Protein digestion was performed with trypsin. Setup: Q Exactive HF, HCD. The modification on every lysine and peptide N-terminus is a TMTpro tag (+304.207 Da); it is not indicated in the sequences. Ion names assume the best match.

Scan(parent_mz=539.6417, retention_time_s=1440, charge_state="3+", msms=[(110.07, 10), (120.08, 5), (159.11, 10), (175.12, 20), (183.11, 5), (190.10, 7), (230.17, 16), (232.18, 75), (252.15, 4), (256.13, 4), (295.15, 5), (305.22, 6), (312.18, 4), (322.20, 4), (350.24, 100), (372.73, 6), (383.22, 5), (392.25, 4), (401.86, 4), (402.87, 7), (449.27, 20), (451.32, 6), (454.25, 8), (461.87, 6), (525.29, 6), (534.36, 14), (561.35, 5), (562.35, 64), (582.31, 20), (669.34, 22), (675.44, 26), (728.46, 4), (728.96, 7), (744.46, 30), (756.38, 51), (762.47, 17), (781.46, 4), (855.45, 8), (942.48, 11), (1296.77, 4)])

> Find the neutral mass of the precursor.
Multiplying (m/z − 1.00728) by 3 gives a neutral mass of 1615.903 Da.

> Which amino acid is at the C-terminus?
Arginine [R].

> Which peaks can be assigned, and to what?
b3 (562.35), y8 (756.38), b5-H2O (744.46), b4 (675.44), y7 (669.34), y1 (175.12), b2 (449.27), y6 (582.31), b5 (762.47), a3 (534.36), y10 (942.48), Imm-H (110.07), y9 (855.45), y4 (454.25), cleaved tag (305.22), y5 (525.29), y3 (383.22), y2-NH3 (295.15), b1 (392.25), y2 (312.18)

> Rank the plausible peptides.
SGLLSVSSGAAAHR - 99%